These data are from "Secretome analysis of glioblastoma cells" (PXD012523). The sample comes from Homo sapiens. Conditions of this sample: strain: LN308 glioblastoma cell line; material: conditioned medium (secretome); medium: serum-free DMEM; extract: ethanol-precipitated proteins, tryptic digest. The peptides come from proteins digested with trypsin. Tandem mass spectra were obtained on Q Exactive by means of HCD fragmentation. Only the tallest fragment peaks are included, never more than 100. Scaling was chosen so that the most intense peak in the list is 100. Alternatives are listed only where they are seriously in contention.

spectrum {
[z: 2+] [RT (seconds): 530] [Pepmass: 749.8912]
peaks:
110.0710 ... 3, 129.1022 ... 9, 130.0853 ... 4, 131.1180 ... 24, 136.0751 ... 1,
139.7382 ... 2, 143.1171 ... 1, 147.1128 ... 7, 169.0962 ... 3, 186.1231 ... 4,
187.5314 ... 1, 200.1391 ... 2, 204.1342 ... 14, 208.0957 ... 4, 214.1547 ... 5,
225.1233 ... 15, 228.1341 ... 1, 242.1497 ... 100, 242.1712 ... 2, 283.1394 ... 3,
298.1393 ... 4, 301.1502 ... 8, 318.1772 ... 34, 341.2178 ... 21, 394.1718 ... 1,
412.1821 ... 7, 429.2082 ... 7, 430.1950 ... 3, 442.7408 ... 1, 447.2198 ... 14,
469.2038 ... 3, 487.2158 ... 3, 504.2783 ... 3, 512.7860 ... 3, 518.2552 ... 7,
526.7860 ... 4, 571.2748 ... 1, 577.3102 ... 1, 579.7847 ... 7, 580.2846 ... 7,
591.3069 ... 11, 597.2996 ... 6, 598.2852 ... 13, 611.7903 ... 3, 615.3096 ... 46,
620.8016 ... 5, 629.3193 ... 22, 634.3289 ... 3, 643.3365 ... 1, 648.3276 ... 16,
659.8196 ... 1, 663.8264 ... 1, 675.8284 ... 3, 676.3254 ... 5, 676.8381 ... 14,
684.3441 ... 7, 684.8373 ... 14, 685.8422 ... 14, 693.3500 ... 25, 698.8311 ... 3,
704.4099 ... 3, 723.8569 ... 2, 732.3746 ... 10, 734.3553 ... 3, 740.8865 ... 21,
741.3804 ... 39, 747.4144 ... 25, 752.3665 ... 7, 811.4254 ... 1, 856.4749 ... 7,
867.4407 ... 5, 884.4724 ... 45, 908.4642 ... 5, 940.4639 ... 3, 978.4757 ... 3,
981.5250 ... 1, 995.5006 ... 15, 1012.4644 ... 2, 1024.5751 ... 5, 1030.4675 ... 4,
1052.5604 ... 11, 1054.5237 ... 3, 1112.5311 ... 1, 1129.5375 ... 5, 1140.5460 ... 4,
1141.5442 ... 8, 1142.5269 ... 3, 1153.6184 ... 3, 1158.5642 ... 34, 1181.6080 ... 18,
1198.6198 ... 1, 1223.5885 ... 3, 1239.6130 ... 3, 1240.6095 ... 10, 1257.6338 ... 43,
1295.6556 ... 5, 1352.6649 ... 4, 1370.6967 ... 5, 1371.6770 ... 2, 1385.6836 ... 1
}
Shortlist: {"IQVYSRHPAENGK": "99%"}
Theoretical neutral mass: 1497.7688 Da | Error: -0.7 ppm | Cleavages seen: 12 of 12 | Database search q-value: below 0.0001 | Protein match: Beta-2-microglobulin (B2M, P61769) | Position in protein: 27-39 | Neutral mass: 1497.768 Da
Annotation: 110.07 = H immonium, 129.10 = y1-18, 130.09 = y1-17, 136.08 = Y immonium, 147.11 = y1, 169.10 = int PA, 186.12 = y2-18, 200.14 = int QV-28, 204.13 = y2, 214.15 = a2, 225.12 = b2-17, 228.13 = int QV, 242.15 = b2, 298.14 = int PAE, 301.15 = y3-17, 318.18 = y3, 341.22 = b3, 412.18 = int PAEN, 429.21 = y4-18, 430.20 = y4-17, 442.74 = b7^2, 447.22 = y4, 469.20 = int PAENG, 504.28 = b4, 518.26 = y5, 526.79 = b9^2, 571.27 = y10-17^2, 579.78 = y10^2, 580.28 = y10^2 M+1, 591.31 = b5, 597.30 = y6-18, 598.29 = y6-17, 615.31 = y6, 620.80 = y11-17^2, 629.32 = y11^2, 648.33 = b11^2, 676.84 = b12^2, 684.34 = y12-18^2, 684.84 = y12-17^2, 693.35 = y12^2, 734.36 = y7-18, 740.89 = precursor-18^2, 741.38 = precursor-17^2, 747.41 = b6, 752.37 = y7, 856.47 = a7, 867.44 = b7-17, 884.47 = b7, 908.46 = y8, 978.48 = y9-17, 981.53 = b8, 995.50 = y9, 1052.56 = b9, 1140.55 = y10-18, 1141.54 = y10-17, 1158.56 = y10, 1181.61 = b10, 1239.61 = y11-18, 1240.61 = y11-17, 1257.63 = y11, 1295.66 = b11, 1352.66 = b12, 1385.68 = y12